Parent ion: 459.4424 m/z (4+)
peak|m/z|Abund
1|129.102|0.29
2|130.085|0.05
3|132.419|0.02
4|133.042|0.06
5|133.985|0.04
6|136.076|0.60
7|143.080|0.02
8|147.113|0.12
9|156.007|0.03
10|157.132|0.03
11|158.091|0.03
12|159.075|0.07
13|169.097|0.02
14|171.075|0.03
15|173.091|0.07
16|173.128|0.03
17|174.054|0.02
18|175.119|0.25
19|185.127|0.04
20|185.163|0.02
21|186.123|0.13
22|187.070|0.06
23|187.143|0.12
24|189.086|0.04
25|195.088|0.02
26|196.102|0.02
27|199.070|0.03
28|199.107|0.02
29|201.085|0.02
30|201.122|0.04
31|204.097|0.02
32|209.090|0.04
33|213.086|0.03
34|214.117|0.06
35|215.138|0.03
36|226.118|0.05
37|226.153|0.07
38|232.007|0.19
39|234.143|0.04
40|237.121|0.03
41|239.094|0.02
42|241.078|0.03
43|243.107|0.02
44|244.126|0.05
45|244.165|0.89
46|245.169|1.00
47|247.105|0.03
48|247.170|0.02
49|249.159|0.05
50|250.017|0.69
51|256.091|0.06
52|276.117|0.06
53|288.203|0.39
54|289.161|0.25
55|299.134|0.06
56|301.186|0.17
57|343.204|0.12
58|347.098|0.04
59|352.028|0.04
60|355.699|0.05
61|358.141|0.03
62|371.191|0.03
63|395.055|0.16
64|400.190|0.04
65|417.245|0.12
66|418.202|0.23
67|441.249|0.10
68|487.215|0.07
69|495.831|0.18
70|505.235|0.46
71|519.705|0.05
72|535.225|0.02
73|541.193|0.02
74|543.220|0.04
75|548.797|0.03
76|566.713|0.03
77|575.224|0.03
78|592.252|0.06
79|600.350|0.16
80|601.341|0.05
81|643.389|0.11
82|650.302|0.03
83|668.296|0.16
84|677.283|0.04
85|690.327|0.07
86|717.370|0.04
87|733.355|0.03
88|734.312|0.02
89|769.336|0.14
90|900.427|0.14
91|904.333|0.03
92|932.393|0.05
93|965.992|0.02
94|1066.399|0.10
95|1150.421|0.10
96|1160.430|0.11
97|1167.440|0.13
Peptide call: DKM(ox)M(ox)NGGHYTYSENR
Confidence in the match: confident, 99%
Mods: oxidation on M3 and oxidation on M4
Calculated monoisotopic mass: 1833.7410 Da
Precursor mass error: -0.3 ppm
Explained intensity: 28%
Cleavages seen: 10 of 14
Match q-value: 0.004
Precursor neutral mass: 1833.740 Da
Ions assigned: 175.119 (y1), 289.161 (y2), 418.202 (y3), 505.235 (y4), 668.296 (y5), 769.336 (y6), 932.393 (y7), 535.225 (y8++), 592.252 (y10++), 244.126 (b2), 1066.399 (b9), 1167.440 (b10), 158.091 (y1-NH3), 400.190 (y3-H2O), 487.215 (y4-H2O), 226.118 (b2-H2O), 1150.421 (b10-NH3), 575.224 (b10-H2O++), 136.076 (imm. Y)

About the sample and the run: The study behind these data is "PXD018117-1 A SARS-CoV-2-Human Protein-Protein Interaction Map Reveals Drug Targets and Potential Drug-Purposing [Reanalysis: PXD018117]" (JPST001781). enzyme=trypsin. Spectra were acquired on Q Exactive Plus.